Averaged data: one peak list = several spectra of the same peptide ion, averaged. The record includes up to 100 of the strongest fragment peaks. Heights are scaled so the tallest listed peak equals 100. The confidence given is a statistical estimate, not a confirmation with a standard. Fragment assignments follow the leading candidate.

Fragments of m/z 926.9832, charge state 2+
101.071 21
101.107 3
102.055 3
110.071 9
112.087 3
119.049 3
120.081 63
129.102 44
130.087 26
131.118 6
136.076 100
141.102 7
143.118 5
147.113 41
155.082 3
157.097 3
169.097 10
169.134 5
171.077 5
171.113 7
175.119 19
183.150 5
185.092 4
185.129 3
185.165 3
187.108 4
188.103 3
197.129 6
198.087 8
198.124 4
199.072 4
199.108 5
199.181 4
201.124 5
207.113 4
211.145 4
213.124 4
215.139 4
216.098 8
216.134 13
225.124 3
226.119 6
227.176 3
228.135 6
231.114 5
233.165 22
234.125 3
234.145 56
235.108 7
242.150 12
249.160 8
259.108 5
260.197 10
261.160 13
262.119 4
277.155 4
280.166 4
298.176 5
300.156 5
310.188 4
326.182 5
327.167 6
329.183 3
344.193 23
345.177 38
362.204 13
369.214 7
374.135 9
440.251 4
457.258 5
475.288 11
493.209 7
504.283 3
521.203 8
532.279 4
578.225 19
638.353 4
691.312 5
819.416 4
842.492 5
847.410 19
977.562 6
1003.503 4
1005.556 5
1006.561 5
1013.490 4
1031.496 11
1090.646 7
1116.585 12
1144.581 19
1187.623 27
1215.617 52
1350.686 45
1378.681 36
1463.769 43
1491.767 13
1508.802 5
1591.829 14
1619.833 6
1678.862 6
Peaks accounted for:
147.113,y1 +K
234.145,y2 +S
362.204,y3 +Q
475.288,y4 +L
638.353,y5 +Y
1006.561,y9
259.108,b2 +Q(-17.03)F
374.135,b3 +D
521.203,b4 +F
578.225,b5 +G
691.312,b6 +L
847.410,b7 +R
1031.496,b9 +PS
1144.581,b10 +L
1215.617,b11 +A
1378.681,b12 +Y
1491.767,b13 +L
1619.833,b14 +Q
129.102,y1-H2O
130.087,y1-NH3
216.134,y2-H2O
344.193,y3-H2O
345.177,y3-NH3
1013.490,b9-H2O
231.114,a2
493.209,a4
819.416,a7
1003.503,a9
1116.585,a10
1187.623,a11
1350.686,a12
1463.769,a13
1591.829,a14
143.118,int. GL-CO
157.097,int. PS-CO
171.113,int. GL
185.092,int. PS
185.129,int. LA
188.103,int. QS-CO
198.087,int. QS-H2O
201.124,int. SL
207.113,int. AY-CO
216.098,int. QS
235.108,int. AY
242.150,int. LQ
249.160,int. YL-CO
277.155,int. YL
280.166,int. PSL-H2O
298.176,int. PSL
329.183,int. LQS
369.214,int. PSLA
532.279,int. PSLAY
101.071,Q immonium
101.107,K immonium
112.087,R-NH3 immonium
120.081,F immonium
136.076,Y immonium
Suggested sequence: Q(-17.03)FDFGLRPSLAYLQSK (99%)
PTMs: cyclisation to pyroglutamate on Q1
Calculated monoisotopic mass: 1851.9519 Da
Matched intensity: 79%
Protein: Outer membrane porin C (ompC, P06996)
Position in protein: 287-302
Organism: Escherichia coli
Stretches of unproven order: Q1-F2, P8-S9

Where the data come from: The sample was prepared from Escherichia coli. Fragment ions were generated by HCD.